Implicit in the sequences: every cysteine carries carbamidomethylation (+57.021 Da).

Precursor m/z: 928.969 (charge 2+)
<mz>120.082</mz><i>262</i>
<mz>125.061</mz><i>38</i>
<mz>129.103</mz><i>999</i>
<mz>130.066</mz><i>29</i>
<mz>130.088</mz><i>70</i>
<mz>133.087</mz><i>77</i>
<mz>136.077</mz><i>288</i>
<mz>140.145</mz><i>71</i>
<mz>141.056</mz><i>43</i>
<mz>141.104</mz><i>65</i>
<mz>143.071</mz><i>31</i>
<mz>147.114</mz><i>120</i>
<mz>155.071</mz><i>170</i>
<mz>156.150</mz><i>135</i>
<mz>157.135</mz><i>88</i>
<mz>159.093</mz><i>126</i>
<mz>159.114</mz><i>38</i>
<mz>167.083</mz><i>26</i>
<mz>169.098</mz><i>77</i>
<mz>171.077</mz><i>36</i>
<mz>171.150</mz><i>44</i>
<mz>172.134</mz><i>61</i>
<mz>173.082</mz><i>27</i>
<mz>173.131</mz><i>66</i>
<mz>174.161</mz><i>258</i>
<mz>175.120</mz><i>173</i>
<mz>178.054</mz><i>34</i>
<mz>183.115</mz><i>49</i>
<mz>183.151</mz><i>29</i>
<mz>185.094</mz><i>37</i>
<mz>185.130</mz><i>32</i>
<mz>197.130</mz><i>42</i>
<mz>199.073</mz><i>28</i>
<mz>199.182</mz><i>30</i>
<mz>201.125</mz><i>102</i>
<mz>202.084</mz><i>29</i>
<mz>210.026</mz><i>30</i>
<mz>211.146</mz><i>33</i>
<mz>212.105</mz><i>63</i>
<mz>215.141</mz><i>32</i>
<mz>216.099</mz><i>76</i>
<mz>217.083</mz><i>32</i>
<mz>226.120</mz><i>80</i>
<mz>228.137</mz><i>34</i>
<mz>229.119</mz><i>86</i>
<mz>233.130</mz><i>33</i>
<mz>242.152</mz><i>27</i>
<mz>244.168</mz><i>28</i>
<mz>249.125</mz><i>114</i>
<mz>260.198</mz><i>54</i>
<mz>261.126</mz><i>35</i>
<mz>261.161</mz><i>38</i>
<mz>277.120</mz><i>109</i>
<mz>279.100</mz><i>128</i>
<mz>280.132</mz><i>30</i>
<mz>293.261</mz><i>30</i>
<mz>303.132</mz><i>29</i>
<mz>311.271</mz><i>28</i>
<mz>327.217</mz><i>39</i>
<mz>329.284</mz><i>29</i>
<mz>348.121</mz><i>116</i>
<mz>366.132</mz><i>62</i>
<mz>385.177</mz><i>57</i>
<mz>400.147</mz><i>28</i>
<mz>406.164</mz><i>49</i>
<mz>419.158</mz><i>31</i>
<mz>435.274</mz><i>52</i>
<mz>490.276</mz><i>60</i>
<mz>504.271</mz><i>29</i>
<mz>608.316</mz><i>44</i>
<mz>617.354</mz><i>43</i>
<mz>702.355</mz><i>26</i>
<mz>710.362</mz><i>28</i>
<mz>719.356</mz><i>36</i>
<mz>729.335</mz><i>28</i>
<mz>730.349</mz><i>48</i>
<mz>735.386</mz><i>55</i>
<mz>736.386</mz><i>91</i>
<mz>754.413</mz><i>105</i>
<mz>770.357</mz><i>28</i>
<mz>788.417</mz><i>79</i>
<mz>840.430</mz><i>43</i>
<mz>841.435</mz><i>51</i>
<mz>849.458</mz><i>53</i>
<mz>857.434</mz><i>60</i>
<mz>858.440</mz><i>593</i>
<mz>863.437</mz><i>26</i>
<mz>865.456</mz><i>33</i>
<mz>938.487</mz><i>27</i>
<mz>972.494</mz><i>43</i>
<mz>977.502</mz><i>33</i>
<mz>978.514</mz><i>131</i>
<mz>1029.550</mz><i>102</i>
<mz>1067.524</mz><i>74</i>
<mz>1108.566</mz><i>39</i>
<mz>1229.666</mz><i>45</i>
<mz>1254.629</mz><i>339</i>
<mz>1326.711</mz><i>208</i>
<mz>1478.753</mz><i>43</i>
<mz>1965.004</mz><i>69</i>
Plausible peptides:
1) LDTNSPSIFQHLDELK (99%)
Modifications: none
Formula: C82H129N21O28
Share of listed intensity explained: 28%
Measured neutral mass: 1855.923 Da
Order not fixed by the main ion series: L1-D2, T3-S5, S7-I8, F9-Q10, D13-E14
Fragment assignments:
| m/z | ion |
|---|---|
| 147.11 | y1 |
| 260.20 | y2 |
| 504.27 | y4 |
| 617.35 | y5 |
| 754.41 | y6 |
| 1029.55 | y8 |
| 1229.67 | y10 |
| 1326.71 | y11 |
| 229.12 | b2 |
| 129.10 | y1-H2O |
| 130.09 | y1-NH3 |
| 865.46 | y7-NH3 |
| 863.44 | y15-H2O++ |
| 201.13 | a2 |
| 120.08 | imm F |

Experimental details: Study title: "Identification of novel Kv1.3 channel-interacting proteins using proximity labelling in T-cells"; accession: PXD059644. The sample under study is from Homo sapiens. Sample conditions: strain: Jurkat clone E6-1; material: cells; medium: RPMI-1640 with 10% FBS. Peptides were produced with trypsin as the protease. For these measurements the instrument was Q Exactive. These are deconvoluted peaks, so an ion of higher charge, the precursor included, can appear at its 1+ m/z.